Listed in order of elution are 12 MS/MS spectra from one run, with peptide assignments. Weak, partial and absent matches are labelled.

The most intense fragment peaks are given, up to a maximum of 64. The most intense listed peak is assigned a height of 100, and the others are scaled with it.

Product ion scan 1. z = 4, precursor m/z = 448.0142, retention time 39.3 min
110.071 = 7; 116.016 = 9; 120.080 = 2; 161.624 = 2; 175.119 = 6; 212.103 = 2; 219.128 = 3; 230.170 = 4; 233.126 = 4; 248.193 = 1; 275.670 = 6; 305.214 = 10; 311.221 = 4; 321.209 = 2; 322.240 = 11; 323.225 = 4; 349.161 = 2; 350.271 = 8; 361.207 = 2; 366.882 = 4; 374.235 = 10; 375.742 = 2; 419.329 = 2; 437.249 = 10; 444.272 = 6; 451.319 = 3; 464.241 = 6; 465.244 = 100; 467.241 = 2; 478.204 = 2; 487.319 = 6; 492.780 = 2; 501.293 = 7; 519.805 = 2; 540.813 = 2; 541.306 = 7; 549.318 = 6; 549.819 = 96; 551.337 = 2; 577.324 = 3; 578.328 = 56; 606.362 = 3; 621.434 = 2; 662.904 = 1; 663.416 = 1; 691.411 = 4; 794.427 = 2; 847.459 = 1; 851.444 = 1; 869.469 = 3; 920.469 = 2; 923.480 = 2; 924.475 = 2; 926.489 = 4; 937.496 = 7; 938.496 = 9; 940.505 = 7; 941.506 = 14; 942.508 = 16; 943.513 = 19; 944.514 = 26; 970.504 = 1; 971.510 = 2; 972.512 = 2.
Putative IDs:
1) (tmtpro)-C(cam)IIPNHE(me)K(tmtpro)R | 80%
2) (tmtpro)-C(cam)IIPNHEK(tmtpro)R(me) | 10%
The doubt is over which residue is modified.
Interpreted peaks (best match): y1 (175.119); y3(2+) (375.742); y4(2+) (444.272); y5(2+) (501.293); y6(2+) (549.819); y6(3+) (366.882); y7(2+) (606.362); y8(2+) (662.904); b1 (465.244); b2 (578.328); b3 (691.411); y5-17(2+) (492.780); y6-18(2+) (540.813); y6-17(2+) (541.306); a1 (437.249); a3 (663.416); PN internal (212.103); PNH internal (349.161); H immonium (110.071); whole tag (305.214)

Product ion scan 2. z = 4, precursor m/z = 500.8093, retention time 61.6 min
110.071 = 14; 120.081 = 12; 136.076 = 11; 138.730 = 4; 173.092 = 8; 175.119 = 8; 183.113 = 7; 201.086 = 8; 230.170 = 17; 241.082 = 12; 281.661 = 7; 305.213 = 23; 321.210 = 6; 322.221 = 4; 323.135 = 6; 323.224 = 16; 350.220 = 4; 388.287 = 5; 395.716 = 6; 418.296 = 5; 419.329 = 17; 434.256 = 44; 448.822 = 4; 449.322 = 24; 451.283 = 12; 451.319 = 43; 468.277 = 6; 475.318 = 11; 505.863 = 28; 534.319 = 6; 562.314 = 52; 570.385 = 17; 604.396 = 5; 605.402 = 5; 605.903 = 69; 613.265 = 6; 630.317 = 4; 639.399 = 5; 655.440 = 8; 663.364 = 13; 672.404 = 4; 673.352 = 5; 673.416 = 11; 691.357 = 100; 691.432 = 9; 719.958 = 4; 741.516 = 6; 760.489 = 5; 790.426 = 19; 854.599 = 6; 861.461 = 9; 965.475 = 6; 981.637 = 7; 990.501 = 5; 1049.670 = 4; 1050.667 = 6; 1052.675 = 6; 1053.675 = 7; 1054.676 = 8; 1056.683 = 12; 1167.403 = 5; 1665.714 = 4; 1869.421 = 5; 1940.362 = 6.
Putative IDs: no reliable match

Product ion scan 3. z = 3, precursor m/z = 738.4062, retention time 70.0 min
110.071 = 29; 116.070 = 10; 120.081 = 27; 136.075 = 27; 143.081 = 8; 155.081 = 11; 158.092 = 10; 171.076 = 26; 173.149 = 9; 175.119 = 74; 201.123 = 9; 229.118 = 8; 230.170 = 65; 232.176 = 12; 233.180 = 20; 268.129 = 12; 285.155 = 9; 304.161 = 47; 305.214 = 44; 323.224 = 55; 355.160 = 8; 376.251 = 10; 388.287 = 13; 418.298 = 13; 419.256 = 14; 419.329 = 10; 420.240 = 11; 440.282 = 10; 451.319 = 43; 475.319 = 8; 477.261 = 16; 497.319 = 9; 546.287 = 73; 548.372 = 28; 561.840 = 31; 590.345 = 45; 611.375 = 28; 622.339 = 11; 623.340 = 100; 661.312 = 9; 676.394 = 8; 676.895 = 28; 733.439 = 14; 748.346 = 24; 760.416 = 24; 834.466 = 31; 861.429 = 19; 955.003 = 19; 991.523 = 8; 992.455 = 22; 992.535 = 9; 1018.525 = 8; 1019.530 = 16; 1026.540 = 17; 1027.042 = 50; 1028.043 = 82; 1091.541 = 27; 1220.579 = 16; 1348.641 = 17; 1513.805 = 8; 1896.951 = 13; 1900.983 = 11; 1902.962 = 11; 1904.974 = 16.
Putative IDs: unidentified

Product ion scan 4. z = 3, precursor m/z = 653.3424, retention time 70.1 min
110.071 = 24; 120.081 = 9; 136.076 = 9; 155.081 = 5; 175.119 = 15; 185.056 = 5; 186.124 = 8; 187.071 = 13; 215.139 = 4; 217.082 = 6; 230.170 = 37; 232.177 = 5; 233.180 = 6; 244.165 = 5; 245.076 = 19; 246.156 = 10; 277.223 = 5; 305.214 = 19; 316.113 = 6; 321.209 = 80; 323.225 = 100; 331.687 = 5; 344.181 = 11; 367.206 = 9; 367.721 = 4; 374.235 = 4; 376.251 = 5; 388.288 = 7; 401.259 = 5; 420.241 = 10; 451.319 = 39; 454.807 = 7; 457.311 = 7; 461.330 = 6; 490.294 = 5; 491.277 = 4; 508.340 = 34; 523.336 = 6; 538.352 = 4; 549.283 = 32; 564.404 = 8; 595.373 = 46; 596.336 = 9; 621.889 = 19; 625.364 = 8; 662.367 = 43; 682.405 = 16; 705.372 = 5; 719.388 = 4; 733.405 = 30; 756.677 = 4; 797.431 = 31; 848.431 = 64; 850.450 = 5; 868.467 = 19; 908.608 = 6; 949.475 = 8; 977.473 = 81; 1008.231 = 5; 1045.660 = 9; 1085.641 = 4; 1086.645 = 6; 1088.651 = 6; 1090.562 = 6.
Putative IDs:
1) (tmtpro)-DELADEIAN(deam)SSGK(tmtpro) | 99%
Matched intensity: 52%; Protein match: Myosin-9 (MYH9, P35579); Species: Homo sapiens
Interpreted peaks: y1 (451.319); y2 (508.340); y3 (595.373); y4 (682.405); y5 (797.431); y6 (868.467); y7(2+) (491.277); y11(2+) (705.372); b1 (420.241); b2 (549.283); b3 (662.367); b4 (733.405); b5 (848.431); b6 (977.473); b7 (1090.562); y6-18 (850.450); a6 (949.475); AD internal (187.071); DE-28 internal (217.082); DE internal (245.076); ADE internal (316.113); whole tag (305.214)

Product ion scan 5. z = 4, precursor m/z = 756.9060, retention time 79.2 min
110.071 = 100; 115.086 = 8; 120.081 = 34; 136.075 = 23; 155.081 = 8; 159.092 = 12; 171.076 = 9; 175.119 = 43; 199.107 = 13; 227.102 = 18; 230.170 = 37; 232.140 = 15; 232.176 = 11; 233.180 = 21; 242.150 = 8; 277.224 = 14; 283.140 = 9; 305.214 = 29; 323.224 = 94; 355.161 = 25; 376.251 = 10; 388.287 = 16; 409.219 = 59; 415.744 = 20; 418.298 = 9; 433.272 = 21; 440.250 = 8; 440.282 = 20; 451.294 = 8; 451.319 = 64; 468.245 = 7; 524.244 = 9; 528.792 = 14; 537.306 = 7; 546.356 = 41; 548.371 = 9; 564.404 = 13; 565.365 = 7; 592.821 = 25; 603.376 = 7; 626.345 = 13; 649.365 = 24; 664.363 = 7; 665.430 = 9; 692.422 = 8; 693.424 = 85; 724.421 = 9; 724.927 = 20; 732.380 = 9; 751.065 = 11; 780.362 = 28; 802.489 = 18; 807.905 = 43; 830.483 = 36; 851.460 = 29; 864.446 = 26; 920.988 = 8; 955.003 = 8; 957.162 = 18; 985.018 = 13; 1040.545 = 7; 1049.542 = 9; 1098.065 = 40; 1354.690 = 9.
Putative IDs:
1) (tmtpro)-QLFHPEQLITGK(tmtpro)EDAANN(deam)YAR | 98%
Matched intensity: 60%
Interpreted peaks: y1 (175.119); y3 (409.219); y4 (524.244); y7 (780.362); y12(2+) (807.905); y13(2+) (864.446); y14(2+) (920.988); y15(2+) (985.018); y16(2+) (1049.542); y17(2+) (1098.065); y17(3+) (732.380); b1 (433.272); b2 (546.356); b3 (693.424); b4 (830.483); b4(2+) (415.744); b6(2+) (528.792); b7(2+) (592.821); b8(2+) (649.365); a3 (665.430); a4 (802.489); PE-28 internal (199.107); PE internal (227.102); QL internal (242.150); PEQ internal (355.161); PEQL internal (468.245); H immonium (110.071); F immonium (120.081); Y immonium (136.075); whole tag (305.214)

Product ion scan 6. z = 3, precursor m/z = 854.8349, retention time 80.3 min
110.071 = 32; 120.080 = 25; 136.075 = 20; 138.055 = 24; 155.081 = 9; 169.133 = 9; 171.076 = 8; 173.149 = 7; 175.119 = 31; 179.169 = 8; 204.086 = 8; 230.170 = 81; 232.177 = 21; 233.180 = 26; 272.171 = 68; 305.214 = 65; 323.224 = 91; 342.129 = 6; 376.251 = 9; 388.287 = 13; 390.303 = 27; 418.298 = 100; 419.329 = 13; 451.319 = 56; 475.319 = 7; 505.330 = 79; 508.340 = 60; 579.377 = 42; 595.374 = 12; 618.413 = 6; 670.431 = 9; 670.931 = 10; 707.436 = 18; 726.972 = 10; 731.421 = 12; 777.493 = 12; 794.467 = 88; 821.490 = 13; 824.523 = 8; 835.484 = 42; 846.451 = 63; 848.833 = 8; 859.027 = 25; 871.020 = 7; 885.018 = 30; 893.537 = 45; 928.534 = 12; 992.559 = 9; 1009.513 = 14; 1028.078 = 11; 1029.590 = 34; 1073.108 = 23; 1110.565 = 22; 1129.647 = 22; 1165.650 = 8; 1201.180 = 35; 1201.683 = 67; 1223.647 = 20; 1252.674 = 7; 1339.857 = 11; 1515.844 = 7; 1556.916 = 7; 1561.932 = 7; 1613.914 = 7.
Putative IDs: no reliable match

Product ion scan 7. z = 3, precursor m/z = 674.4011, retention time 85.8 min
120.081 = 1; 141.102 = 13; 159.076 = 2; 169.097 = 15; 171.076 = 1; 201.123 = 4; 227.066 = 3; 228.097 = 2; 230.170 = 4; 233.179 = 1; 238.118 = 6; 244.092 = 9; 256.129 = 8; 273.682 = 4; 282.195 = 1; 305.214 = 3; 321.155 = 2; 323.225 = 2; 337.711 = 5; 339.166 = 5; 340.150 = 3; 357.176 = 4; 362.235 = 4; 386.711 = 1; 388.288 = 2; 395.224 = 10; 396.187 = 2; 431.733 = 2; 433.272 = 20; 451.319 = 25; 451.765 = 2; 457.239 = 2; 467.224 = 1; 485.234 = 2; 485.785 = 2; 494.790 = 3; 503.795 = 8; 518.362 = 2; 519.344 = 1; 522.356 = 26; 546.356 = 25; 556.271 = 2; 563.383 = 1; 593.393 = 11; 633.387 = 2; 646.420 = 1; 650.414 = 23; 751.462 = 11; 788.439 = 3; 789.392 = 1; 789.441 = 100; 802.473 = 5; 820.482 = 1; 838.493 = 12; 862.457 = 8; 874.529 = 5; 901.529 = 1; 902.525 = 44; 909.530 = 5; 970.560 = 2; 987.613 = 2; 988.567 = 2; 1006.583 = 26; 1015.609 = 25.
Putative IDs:
1) (tmtpro)-GALQN(deam)IIPASTGAAK(tmtpro) | 95%
Matched intensity: 83%; Protein match: Glyceraldehyde-3-phosphate dehydrogenase (GAPDH, P04406); Species: Homo sapiens
Interpreted peaks: y1 (451.319); y2 (522.356); y3 (593.393); y4 (650.414); y5 (751.462); y6 (838.493); y7 (909.530); y8 (1006.583); y8(2+) (503.795); b1 (362.235); b2 (433.272); b3 (546.356); b5 (789.441); b6 (902.525); b7 (1015.609); y4-17 (633.387); y6-18 (820.482); y8-18 (988.567); y8-18(2+) (494.790); a3 (518.362); a6 (874.529); a7 (987.613); PA-28 internal (141.102); AS internal (159.076); PA internal (169.097); PAS-18 internal (238.118); QN(deam) internal (244.092); PAS internal (256.129); LQN(deam) internal (357.176); PASTGA internal (485.234); whole tag (305.214)

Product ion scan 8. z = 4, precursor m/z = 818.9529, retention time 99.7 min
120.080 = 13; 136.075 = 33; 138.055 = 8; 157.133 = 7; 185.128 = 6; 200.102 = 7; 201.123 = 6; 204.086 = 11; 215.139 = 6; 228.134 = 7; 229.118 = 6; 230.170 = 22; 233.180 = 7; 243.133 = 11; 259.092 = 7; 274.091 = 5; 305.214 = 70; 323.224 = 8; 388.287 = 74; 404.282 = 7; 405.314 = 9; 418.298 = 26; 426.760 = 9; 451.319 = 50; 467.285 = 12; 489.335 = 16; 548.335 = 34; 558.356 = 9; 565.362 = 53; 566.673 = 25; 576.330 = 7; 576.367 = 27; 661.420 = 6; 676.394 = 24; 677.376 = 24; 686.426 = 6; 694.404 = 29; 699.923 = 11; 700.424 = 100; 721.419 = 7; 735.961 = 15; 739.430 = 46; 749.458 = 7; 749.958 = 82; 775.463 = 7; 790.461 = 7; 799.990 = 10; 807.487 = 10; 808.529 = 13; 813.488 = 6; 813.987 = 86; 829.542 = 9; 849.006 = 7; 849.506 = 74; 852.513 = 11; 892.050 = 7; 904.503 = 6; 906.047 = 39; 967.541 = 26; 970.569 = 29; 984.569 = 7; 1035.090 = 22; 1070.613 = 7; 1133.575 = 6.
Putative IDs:
1) (tmtpro)-LASYLDK(tmtpro)VQALEEANN(-nh3)DLENK(tmtpro) | 35%
2) (tmtpro)-LASYLDK(tmtpro)VQALEEAN(-nh3)NDLENK(tmtpro) | 35%
The doubt is over which residue is modified.
Interpreted peaks (best match): y1 (451.319); y2 (565.362); y3 (694.404); y4 (807.487); y7 (1133.575); b1 (418.298); b2 (489.335); b3 (576.367); b4 (739.430); b5 (852.513); b6 (967.541); b7(2+) (700.424); b8(2+) (749.958); b9(2+) (813.987); b10(2+) (849.506); b11(2+) (906.047); b12(2+) (970.569); b13(2+) (1035.090); b14(2+) (1070.613); y2-17 (548.335); y3-18 (676.394); y3-17 (677.376); y4-17 (790.461); y5-18 (904.503); b3-18 (558.356); b4-18 (721.419); AL-28 internal (157.133); AL internal (185.128); QA internal (200.102); LD-28 internal (201.123); LE-28 internal (215.139); VQ internal (228.134); LD internal (229.118); LE internal (243.133); EE internal (259.092); LDK(tmtpro) internal (661.420); DK(tmtpro)VQ internal (775.463); Y immonium (136.075); whole tag (305.214)

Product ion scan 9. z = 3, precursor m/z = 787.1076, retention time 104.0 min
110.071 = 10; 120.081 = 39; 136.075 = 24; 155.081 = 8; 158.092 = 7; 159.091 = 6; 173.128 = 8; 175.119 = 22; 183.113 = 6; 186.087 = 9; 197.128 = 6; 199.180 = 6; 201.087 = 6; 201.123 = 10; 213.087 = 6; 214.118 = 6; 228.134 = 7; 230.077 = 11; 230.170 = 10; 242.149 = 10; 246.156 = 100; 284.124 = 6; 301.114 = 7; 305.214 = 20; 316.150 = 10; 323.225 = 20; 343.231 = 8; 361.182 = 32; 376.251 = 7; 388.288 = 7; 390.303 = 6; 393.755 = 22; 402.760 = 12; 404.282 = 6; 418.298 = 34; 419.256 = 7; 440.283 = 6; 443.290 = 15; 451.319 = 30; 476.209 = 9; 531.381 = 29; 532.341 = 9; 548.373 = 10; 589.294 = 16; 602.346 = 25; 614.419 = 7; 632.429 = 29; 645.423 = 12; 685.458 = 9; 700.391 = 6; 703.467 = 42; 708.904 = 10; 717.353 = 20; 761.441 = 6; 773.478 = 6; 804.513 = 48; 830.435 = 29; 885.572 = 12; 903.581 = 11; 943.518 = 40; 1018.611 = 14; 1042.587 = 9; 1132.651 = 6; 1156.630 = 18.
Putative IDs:
1) (tmtpro)-ILTATVDNANVLLQIDN(deam)AR | 99%
Matched intensity: 65%; Protein match: Keratin, type I cytoskeletal 14 (KRT14, P02533); Species: Homo sapiens
Interpreted peaks: y1 (175.119); y2 (246.156); y3 (361.182); y4 (476.209); y5 (589.294); y6 (717.353); y7 (830.435); y8 (943.518); y9 (1042.587); y10 (1156.630); b1 (418.298); b2 (531.381); b3 (632.429); b4 (703.467); b5 (804.513); b6 (903.581); b7 (1018.611); b8 (1132.651); y1-17 (158.092); b3-18 (614.419); b4-18 (685.458); b6-18 (885.572); a1 (390.303); TV-28 internal (173.128); TV-18 internal (183.113); NA internal (186.087); TV internal (201.123); NV internal (214.118); DN internal (230.077); LQ internal (242.149); DNA internal (301.114); TVD internal (316.150); NVLL internal (440.283); whole tag (305.214)

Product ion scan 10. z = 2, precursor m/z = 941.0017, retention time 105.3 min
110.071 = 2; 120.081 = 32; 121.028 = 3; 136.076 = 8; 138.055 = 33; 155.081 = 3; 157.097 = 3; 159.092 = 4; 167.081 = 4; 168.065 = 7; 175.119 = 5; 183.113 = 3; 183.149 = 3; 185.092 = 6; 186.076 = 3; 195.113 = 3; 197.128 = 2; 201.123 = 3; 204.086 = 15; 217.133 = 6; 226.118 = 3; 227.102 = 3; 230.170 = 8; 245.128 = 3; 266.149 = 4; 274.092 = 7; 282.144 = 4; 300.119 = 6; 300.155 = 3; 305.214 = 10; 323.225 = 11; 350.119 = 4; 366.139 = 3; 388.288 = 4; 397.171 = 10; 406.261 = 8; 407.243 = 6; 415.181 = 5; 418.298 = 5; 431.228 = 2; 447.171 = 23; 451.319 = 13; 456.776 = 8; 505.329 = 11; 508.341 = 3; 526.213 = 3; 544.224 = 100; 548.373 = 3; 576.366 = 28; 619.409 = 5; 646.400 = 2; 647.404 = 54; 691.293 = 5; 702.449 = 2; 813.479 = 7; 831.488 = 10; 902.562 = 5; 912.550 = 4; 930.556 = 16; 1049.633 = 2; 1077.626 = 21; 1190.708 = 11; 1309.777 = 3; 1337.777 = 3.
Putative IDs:
1) (tmtpro)-TVAAPSVFIFPPSDE | 99%
Matched intensity: 69%
Interpreted peaks: y3 (350.119); y4 (447.171); y5 (544.224); y6 (691.293); b1 (406.261); b2 (505.329); b3 (576.366); b4 (647.404); b6 (831.488); b7 (930.556); b8 (1077.626); b9 (1190.708); b10 (1337.777); y5-18 (526.213); b6-18 (813.479); b7-18 (912.550); a3 (548.373); a4 (619.409); a7 (902.562); a8 (1049.633); a10 (1309.777); PS-28 internal (157.097); PS-18 internal (167.081); PS internal (185.092); PP internal (195.113); FP-28 internal (217.133); FP internal (245.128); PPS internal (282.144); PSD internal (300.119); PPSD internal (397.171); PSVF internal (431.228); F immonium (120.081); whole tag (305.214)

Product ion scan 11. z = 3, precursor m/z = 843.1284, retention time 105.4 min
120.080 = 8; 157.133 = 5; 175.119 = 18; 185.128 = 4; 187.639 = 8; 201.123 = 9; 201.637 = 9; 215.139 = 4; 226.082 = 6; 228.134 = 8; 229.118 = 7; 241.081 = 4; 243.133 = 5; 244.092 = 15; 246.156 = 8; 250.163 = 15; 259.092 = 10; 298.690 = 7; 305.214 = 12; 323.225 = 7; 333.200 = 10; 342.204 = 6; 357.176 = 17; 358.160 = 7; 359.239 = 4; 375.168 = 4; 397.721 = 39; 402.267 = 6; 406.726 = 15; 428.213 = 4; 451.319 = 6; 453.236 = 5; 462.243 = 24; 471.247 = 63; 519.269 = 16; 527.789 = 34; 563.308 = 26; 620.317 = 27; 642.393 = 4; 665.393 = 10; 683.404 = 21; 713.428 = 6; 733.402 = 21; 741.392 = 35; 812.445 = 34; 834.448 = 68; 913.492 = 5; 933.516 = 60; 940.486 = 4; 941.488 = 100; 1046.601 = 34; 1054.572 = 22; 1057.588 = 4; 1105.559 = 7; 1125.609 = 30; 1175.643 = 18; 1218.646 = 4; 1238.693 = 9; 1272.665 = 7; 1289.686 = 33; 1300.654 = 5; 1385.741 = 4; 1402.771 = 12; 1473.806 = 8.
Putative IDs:
1) (tmtpro)-PPPSEELALNELVTLTC(cam)LAR | 99%
Matched intensity: 66%
Interpreted peaks: y1 (175.119); y2 (246.156); y3 (359.239); y4 (519.269); y5 (620.317); y6 (733.402); y7 (834.448); y8 (933.516); y9 (1046.601); y10 (1175.643); y11 (1289.686); y12 (1402.771); y13 (1473.806); b1 (402.267); b4 (683.404); b5 (812.445); b6 (941.488); b7 (1054.572); b8 (1125.609); b9 (1238.693); y11-17 (1272.665); y12-17 (1385.741); b4-18 (665.393); a6 (913.492); LA-28 internal (157.133); LA internal (185.128); VT internal (201.123); TL internal (215.139); NE-18 internal (226.082); LN internal (228.134); EE-18 internal (241.081); EL internal (243.133); NE internal (244.092); EE internal (259.092); ELV internal (342.204); LNE internal (357.176); LTC(cam) internal (375.168); ALNE internal (428.213); whole tag (305.214)

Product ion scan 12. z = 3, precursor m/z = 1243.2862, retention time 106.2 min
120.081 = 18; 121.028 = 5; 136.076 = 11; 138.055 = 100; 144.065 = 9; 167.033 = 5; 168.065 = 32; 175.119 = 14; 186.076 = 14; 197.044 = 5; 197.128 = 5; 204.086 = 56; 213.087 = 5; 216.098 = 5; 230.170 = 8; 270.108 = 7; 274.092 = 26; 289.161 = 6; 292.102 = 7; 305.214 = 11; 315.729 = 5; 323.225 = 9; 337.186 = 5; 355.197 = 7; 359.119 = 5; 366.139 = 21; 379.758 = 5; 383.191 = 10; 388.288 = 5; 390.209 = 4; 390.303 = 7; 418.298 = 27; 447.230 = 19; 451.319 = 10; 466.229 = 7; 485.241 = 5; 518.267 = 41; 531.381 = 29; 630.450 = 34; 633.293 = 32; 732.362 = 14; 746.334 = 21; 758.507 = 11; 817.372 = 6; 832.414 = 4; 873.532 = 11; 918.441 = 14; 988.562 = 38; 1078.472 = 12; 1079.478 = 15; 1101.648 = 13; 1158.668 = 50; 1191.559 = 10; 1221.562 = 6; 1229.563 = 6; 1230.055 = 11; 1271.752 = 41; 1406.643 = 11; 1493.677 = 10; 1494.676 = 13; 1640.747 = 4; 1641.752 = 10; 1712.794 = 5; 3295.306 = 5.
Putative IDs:
1) (tmtpro)-ILVQDDLGLPN(deam)GLTFDAFSSQLC(cam)WVDAGTNR | 95%
Matched intensity: 55%; Protein match: Nidogen-1 (NID1, P14543); Species: Homo sapiens
Interpreted peaks: y1 (175.119); y2 (289.161); y3 (390.209); y4 (447.230); y5 (518.267); y6 (633.293); y7 (732.362); y8 (918.441); y9 (1078.472); y10 (1191.559); y12 (1406.643); y13 (1493.677); y14 (1640.747); b1 (418.298); b2 (531.381); b3 (630.450); b4 (758.507); b5 (873.532); b6 (988.562); b7 (1101.648); b8 (1158.668); b9 (1271.752); a1 (390.303); PN(deam) internal (213.087); SQ internal (216.098); PN(deam)G internal (270.108); QDD internal (359.119); GLPN(deam) internal (383.191); F immonium (120.081); whole tag (305.214); y9 iso1 (1079.478); y13 iso1 (1494.676)

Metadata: Biological source: Homo sapiens. The digesting enzyme was trypsin. Peptides were fragmented with HCD and the spectra were recorded on Orbitrap Exploris 480.